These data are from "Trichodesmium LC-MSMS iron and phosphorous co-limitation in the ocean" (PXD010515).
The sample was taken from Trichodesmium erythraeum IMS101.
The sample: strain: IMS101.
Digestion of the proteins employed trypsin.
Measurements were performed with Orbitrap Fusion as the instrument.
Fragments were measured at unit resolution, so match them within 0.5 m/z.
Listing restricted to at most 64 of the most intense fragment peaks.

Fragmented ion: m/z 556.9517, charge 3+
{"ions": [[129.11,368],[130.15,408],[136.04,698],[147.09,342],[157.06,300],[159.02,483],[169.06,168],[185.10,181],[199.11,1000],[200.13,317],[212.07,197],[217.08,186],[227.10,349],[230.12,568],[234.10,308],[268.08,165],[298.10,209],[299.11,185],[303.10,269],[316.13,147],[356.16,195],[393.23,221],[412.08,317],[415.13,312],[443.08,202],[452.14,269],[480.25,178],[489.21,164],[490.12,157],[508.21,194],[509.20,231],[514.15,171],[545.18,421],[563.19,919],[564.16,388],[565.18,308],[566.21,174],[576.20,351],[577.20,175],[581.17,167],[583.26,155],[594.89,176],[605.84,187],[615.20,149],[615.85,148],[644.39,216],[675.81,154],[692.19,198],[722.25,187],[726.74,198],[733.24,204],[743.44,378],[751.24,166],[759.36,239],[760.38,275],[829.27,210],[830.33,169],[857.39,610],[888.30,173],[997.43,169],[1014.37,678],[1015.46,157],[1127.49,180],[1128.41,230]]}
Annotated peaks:
* 147.09 = y1 +K
* 234.10 = y2 +S
* 563.19 = y5 +PTM
* 692.19 = y6 +E
* 829.27 = y7 +H
* 415.13 = y7^2+
* 1014.37 = y9 +GQ
* 508.21 = y9^2+
* 1127.49 = y10 +I
* 722.25 = y12^2+ +EW
* 227.10 = b2 +LL
* 356.16 = b3 +E
* 489.21 = b8^2+
* 129.11 = y1-18
* 217.08 = y2-17
* 997.43 = y9-17
* 480.25 = b8-18^2+
* 199.11 = a2
* 159.02 = W immonium
* 564.16 = y5 isotope
* 1015.46 = y9 isotope
Candidate peptides:
1) LLEWIGQHEPTMSK, probability 0.99
Mods: none
Calculated monoisotopic mass: 1667.8341 Da
Share of listed intensity explained: 40%
Backbone bonds with an ion: 9 of 13
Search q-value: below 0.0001
Observed mass: 1667.833 Da